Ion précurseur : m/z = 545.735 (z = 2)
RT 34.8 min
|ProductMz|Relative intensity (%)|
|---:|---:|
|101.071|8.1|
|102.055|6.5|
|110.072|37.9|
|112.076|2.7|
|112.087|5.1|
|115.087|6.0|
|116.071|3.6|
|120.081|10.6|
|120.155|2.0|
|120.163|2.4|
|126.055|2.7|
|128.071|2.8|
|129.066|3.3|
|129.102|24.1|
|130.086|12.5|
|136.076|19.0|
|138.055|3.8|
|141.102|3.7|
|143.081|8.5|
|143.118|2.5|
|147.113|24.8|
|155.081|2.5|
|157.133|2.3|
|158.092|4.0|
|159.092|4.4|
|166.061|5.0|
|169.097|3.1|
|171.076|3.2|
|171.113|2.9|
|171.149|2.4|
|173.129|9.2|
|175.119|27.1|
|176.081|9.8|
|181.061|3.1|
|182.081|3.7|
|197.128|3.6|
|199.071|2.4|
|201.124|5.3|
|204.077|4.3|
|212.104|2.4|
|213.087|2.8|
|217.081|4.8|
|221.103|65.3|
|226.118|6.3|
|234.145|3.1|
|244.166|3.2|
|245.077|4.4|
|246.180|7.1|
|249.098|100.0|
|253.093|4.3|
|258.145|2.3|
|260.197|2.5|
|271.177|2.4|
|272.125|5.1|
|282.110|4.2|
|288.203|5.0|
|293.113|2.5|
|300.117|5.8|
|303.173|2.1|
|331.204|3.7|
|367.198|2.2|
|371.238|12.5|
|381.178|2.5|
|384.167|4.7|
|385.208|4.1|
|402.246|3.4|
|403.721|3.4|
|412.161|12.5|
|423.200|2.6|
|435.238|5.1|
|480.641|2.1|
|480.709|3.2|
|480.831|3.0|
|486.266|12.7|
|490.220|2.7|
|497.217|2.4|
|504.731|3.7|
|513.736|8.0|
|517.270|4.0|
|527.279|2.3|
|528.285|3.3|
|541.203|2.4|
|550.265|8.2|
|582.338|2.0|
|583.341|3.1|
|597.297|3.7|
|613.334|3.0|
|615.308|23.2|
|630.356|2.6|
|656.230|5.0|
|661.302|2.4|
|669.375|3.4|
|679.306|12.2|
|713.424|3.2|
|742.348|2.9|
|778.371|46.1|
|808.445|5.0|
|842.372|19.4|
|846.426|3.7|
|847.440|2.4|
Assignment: [Gln->pyro-Glu]-QHYEDM[Oxidation]LR
Probability correct: 0.99
Other contenders: none found
Molecular formula: C46H67N13O16S
Calculated monoisotopic mass: 1089.4549 Da
Intensity explained: 60%
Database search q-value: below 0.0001
From protein: Ribosomal L1 domain-containing protein CG13096 (CG13096, Q9VLK2)
Organism: Drosophila melanogaster
Neutral mass: 1089.455 Da
Order not shown by the fragments: none
Annotation: b2 (249.098); a2 (221.103); y6-CH4SO (778.371); H immonium (110.072); y1 (175.119); y5-CH4SO (615.308); y6 (842.372); Y immonium (136.076); y4-CH4SO (486.266); b3 (412.161); y3-CH4SO (371.238); y5 (679.306); y4 (550.265); Q immonium (101.071); p-CH4SO++ (513.736); E immonium (102.055); y3 (435.238); R-NH3 immonium (112.087); y2 (288.203); b5 (656.230); int. ED-CO (217.081); a3 (384.167); int. ED (245.077); y1-NH3 (158.092); y7++ (490.220); int. YE (293.113); y2-NH3 (271.177); y5-H2O (661.302); b4 (541.203)

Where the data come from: Species sampled: Drosophila melanogaster. Digest: trypsin. Recorded with HCD fragmentation (instrument: Q Exactive).